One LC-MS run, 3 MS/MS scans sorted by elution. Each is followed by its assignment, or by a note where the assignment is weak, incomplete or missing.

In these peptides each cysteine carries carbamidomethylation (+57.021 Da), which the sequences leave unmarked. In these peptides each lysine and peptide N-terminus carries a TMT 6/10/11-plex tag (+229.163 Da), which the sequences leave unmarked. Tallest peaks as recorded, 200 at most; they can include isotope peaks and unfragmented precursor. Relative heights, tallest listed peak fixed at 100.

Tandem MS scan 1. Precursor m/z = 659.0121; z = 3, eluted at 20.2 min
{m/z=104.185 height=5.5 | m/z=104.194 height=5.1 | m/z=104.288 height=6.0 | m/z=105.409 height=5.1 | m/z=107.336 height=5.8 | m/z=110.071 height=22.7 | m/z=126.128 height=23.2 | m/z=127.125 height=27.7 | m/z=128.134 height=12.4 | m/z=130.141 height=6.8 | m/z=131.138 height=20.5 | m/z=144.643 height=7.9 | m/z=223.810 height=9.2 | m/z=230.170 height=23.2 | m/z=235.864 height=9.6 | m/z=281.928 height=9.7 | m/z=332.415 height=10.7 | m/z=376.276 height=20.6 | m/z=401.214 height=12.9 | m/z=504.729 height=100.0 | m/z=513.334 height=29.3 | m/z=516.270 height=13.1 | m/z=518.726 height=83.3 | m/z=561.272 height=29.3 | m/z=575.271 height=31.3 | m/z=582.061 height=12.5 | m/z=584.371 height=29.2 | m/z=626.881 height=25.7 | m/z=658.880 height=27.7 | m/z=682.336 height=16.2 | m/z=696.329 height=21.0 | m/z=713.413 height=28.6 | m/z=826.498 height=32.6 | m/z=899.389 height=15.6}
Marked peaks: nothing assigned
Peptide candidates: not identified

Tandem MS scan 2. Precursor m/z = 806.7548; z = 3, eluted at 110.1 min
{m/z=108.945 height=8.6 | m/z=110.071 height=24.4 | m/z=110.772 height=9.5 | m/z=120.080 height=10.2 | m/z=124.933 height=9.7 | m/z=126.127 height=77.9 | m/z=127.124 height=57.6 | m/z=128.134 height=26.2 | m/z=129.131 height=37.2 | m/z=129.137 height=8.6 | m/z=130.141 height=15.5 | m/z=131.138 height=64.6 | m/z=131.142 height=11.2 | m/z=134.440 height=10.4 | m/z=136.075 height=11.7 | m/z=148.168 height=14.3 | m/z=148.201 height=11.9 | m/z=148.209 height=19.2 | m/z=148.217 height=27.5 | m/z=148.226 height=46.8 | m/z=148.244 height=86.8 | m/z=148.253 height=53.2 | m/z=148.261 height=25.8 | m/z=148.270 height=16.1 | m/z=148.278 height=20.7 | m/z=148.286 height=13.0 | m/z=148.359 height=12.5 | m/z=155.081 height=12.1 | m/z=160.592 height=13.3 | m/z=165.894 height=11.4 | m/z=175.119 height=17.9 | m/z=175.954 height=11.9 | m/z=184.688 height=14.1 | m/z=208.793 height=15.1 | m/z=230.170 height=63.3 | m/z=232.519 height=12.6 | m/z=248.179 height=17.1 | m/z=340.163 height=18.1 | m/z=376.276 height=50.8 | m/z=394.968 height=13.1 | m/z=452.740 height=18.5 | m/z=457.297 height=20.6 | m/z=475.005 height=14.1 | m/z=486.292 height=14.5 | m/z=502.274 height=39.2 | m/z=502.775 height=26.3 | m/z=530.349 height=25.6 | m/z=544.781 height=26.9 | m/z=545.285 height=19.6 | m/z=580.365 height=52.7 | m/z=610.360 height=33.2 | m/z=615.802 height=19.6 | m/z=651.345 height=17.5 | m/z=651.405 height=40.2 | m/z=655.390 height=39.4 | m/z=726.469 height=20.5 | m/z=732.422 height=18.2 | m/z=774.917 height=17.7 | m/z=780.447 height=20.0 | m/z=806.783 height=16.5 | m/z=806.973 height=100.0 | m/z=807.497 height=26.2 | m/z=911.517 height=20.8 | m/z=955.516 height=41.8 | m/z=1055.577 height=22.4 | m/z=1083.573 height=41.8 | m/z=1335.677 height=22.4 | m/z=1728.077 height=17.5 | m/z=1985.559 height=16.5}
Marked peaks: 120.080 imm. F, 126.127 reporter ion, 127.124 reporter ion, 128.134 reporter ion, 129.131 reporter ion, 129.137 reporter ion, 130.141 reporter ion, 131.138 reporter ion, 131.142 reporter ion, 230.170 whole tag, 340.163 NQP internal, 376.276 y1, 457.297 b2, 580.365 y3, 651.405 y4, 655.390 b4, 780.447 y5, 955.516 b6, 1055.577 a7, 1083.573 b7, 1335.677 y10
Peptide candidates:
1) LNPTWNQPNQDTEAGFK (confidence 95%)
Mods: only the fixed ones
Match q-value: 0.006
Source protein: MYG1 exonuclease (MYG1, A0ABI7Z8Z2)
Protein's organism: Felis catus

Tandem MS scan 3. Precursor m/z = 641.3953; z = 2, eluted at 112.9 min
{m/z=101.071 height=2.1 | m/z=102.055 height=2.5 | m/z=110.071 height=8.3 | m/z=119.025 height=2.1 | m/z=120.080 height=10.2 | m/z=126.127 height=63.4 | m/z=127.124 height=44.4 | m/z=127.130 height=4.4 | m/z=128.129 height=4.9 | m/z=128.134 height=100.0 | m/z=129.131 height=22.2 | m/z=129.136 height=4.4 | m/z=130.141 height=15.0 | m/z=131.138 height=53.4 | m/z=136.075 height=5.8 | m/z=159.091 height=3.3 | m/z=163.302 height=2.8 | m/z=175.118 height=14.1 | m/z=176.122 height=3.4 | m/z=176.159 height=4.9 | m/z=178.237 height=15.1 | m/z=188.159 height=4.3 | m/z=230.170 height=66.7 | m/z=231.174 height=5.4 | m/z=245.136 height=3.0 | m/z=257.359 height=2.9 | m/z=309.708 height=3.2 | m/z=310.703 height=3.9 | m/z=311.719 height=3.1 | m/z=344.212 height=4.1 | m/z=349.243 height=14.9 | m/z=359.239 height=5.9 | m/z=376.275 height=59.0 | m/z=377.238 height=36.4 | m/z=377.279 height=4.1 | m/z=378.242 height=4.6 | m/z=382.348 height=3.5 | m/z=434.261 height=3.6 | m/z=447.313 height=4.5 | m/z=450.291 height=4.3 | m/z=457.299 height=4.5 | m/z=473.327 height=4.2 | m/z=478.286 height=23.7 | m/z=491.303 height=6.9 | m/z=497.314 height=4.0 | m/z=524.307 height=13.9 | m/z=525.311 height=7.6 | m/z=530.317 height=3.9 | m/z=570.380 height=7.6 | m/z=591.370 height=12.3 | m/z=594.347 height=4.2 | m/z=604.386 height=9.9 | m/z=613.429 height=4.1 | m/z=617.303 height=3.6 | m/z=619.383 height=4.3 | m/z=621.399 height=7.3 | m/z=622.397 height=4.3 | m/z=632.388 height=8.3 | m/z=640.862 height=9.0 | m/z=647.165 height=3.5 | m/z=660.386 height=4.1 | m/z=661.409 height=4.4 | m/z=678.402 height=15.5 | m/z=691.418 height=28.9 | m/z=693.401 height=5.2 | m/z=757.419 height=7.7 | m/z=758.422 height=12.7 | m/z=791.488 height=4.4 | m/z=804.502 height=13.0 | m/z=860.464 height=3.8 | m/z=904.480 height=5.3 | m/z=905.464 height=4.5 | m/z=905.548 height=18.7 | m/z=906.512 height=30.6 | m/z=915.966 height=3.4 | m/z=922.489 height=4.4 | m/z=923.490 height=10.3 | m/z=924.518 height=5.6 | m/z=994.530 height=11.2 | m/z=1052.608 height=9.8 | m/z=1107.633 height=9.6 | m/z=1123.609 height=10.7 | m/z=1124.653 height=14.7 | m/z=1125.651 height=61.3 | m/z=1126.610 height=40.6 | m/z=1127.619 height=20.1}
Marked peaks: nothing assigned
Peptide candidates: no confident match

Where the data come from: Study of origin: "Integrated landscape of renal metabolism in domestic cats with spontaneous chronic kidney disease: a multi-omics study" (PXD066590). Sampled organism(s): Felis catus. The study profiles metabolic reprogramming in the kidneys of domestic cats with spontaneous chronic kidney disease, comparing healthy controls, early-stage (IRIS 1/2) and late-stage (IRIS 3/4) CKD. Renal cortex and medulla proteomes were measured with TMT 6-plex multiplexing, with pooled reference channels in every set, alongside serum metabolomics and tissue RNA-seq. Proteins were digested with trypsin. Instrument of acquisition: Orbitrap Fusion Lumos.